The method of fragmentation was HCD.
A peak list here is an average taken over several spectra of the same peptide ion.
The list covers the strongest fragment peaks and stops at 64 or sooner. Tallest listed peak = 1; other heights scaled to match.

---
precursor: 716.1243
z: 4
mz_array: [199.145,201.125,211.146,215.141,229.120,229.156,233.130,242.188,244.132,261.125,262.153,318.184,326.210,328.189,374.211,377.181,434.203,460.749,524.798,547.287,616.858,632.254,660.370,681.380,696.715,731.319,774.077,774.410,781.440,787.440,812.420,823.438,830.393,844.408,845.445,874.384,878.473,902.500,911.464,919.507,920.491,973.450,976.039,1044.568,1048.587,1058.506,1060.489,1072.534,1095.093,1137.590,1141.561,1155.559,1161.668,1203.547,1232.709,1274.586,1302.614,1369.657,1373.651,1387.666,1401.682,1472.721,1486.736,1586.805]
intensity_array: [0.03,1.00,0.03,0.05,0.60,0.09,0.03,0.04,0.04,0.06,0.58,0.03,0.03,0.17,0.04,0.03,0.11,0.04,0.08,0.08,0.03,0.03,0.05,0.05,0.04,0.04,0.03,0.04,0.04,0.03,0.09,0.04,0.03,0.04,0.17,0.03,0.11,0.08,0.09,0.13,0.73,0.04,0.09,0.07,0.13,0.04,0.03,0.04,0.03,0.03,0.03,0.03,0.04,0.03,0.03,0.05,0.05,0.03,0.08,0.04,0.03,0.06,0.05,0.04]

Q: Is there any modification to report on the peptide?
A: Yes, as follows: deamidation on N23.

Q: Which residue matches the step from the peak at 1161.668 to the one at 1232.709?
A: The residue matching the gap of 71.041 is alanine (A), residue mass 71.037.

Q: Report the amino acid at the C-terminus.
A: Arginine, i.e. R.

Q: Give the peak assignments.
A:
  199.145 internal-VV
  201.125 a2+
  229.120 b2+
  233.130 internal-PY-CO
  242.188 internal-IK
  261.125 internal-PY
  262.153 y2+
  328.189 b3+
  374.211 internal-PYI
  377.181 y3+
  434.203 y4+
  460.749 y8++
  524.798 y9++
  547.287 y5+
  616.858 y11++
  660.370 y6+
  681.380 y12++
  696.715 y18+++
  774.077 y20+++
  774.410 y20+++ iso1
  781.440 y14++
  812.420 y21+++
  823.438 y7+
  845.445 y22+++
  878.473 y23+++
  902.500 y16++
  920.491 y8+
  976.039 y17++
  1044.568 y18++
  1048.587 y9+
  1058.506 b9+
  1095.093 y19++
  1161.668 y10+
  1232.709 y11+
  1369.657 b12-H2O+
  1387.666 b12+

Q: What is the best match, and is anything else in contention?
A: DLVVDMTHFIESLEAIKPYIIGN[Deamidated]SR
How sure: 0.99

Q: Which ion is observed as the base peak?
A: The peak at m/z 201.125 is a2+: the first 2 residues (DL), charge 1+, minus CO.

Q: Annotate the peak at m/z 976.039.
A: Peak at m/z 976.039, assigned y17++: the last 17 residues (FIESLEAIKPYIIGNSR), charge 2+.

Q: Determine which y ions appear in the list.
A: y2, y3, y4, y5, y6, y7, y8, y9, y10, y11, y12, y14, y16, y17, y18, y19, y20, y21, y22 and y23.

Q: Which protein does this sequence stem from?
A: Fumarate reductase iron-sulfur subunit (frdB, P0AC47), residues 102 to 126.